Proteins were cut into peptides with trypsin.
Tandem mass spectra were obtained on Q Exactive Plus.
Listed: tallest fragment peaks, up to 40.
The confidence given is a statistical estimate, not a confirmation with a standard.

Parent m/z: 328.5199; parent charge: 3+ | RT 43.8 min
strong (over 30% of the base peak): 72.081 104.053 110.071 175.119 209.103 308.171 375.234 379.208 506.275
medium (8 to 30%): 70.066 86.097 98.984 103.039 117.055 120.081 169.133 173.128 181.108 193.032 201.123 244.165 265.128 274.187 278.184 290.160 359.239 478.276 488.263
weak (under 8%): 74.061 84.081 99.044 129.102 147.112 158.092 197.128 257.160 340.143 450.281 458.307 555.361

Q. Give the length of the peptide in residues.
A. Number of residues: 9.

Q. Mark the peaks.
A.
imm. V: 72.081
imm. T: 74.061
imm. M: 104.053
imm. H: 110.071
y1-NH3: 158.092
internal-TV-CO: 173.128
y1: 175.119
a2: 181.108
internal-TV: 201.123
b2: 209.103
y2-NH3: 257.160
y2: 274.187
b3-H2O: 290.160
b3: 308.171
y3: 375.234
b4: 379.208
a5: 450.281
b5: 478.276
y4-H2O: 488.263
y4: 506.275

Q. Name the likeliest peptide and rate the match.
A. {"HAVAVMTVR": "99%"}

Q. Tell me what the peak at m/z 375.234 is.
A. m/z: 375.234 | Ion: y3 | Description: the last 3 residues (TVR), charge 1+

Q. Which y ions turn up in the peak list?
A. y1, y2, y3 and y4.